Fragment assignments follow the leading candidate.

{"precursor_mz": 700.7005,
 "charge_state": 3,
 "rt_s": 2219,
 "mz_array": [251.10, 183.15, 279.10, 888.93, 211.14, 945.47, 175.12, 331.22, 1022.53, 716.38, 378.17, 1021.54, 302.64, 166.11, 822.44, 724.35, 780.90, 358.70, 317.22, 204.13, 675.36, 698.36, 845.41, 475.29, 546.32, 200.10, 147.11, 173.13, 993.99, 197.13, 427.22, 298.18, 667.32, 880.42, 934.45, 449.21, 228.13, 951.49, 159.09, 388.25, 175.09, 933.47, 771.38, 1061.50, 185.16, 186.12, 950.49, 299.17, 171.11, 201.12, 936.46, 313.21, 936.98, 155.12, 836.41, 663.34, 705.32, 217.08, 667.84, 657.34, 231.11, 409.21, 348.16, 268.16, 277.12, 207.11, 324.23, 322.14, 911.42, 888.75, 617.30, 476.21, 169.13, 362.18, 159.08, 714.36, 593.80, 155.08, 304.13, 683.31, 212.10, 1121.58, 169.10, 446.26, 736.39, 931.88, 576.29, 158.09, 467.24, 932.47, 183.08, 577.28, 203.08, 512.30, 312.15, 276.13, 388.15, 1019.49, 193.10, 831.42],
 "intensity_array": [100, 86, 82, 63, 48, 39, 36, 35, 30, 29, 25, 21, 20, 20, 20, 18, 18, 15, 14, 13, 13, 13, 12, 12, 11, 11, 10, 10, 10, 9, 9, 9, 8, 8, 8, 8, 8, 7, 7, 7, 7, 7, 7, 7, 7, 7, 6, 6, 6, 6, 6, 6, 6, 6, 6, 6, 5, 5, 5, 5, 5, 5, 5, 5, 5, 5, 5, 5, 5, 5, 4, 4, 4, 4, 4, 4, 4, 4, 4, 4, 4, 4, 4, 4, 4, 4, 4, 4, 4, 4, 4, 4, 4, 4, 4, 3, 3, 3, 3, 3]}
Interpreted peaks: 158.09 -> y1-NH3; 166.11 -> y2^2+; 173.13 -> int LS-CO; 175.12 -> y1; 183.15 -> a2; 201.12 -> int LS; 211.14 -> b2; 217.08 -> int SE; 228.13 -> int IN; 298.18 -> int PLS; 313.21 -> y2-H2O; 324.23 -> b3; 331.22 -> y2; 358.70 -> y6^2+; 427.22 -> int PLSE; 593.80 -> y10^2+; 667.32 -> y11^2+; 698.36 -> y6-H2O; 716.38 -> y6; 724.35 -> y12^2+; 780.90 -> y13^2+; 831.42 -> y7; 836.41 -> y14-H2O^2+; 845.41 -> y14^2+; 880.42 -> y15-NH3^2+; 888.93 -> y15^2+; 936.46 -> y16-H2O^2+; 936.98 -> y16-NH3^2+; 945.47 -> y16^2+; 993.99 -> y17^2+
Candidate: LPLSEINFNQLDGNVDRR
Confidence: 99%
Modified residues: none
Molecular formula: C90H146N28O30
Calculated mass: 2099.0760 Da
Explained intensity: 45%
Bond coverage: 12 of 17
Source protein: Expressed protein (EmuJ_000304300, A0A068XTH4)
Location: 62-79
Species: Echinococcus multilocularis
Measured neutral mass: 2099.080 Da
Order taken from the database: N9-L11, G13-D16
Another precursor seems to contribute: DYVAQFEASALGK (2+), giving 147.11 -> y1; 204.13 -> y2; 279.10 -> b2; 317.22 -> y3; 378.17 -> b3; 388.25 -> y4; 449.21 -> b4; 475.29 -> y5; 546.32 -> y6; 822.44 -> y8; 950.49 -> y9; 1021.54 -> y10

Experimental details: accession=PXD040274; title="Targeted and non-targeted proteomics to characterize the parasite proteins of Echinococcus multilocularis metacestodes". Sample source (organism): Echinococcus multilocularis. Sample details: material: metacestode vesicle tissue; method: nanoLC C18, Q Exactive, data-dependent label-free. The protease used was trypsin. Fragmentation | HCD.